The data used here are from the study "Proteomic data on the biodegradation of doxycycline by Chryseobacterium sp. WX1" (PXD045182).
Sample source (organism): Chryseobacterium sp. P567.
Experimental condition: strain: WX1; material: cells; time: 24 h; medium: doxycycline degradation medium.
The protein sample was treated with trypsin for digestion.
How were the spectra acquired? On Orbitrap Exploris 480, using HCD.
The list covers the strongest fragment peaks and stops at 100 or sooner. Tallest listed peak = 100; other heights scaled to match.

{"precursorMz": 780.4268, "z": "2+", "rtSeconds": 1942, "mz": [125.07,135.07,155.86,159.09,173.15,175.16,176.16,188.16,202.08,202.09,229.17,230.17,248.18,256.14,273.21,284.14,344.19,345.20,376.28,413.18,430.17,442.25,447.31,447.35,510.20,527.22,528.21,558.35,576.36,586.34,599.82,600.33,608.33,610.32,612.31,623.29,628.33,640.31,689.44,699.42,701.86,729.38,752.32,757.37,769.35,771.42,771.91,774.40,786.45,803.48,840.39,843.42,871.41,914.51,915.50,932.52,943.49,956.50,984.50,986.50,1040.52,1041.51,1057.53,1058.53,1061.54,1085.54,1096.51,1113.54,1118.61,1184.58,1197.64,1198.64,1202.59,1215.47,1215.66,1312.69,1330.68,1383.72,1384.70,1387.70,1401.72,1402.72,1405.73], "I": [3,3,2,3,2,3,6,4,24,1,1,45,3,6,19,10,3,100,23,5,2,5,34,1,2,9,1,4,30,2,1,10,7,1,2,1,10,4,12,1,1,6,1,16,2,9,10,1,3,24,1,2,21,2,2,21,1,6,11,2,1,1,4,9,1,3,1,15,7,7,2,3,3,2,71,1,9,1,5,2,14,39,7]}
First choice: (tmt)-DPWENIEAK(tmt) (0.99)
Chemical formula: C65[13C]8H112N14[15N]2O21
Order not fixed by the main ion series: none
Peaks accounted for: y1 376.28; y2 447.31; y3 576.36; y4 689.44; y5 803.48; y6 932.52; y7 1118.61; y8 1215.66; y8(2+) 608.33; b1 345.20; b2 442.25; b3 628.33; b4 757.37; b5 871.41; b6 984.50; b7 1113.54; b8 1184.58; y3-18 558.35; y5-17 786.45; y6-18 914.51; y6-17 915.50; y8-18 1197.64; y8-17 1198.64; y8-17(2+) 599.82; b3-18 610.32; b7-17 1096.51; a3 600.33; a4 729.38; a5 843.42; a6 956.50; a7 1085.54; p-18(2+) 771.42; p-17(2+) 771.91; int PW-28 256.14; int PW 284.14; int PWE 413.18; int WEN 430.17; int PWEN 527.22; int PWENI 640.31; int PWENIE 769.35; imm. W 159.09; whole tag 230.17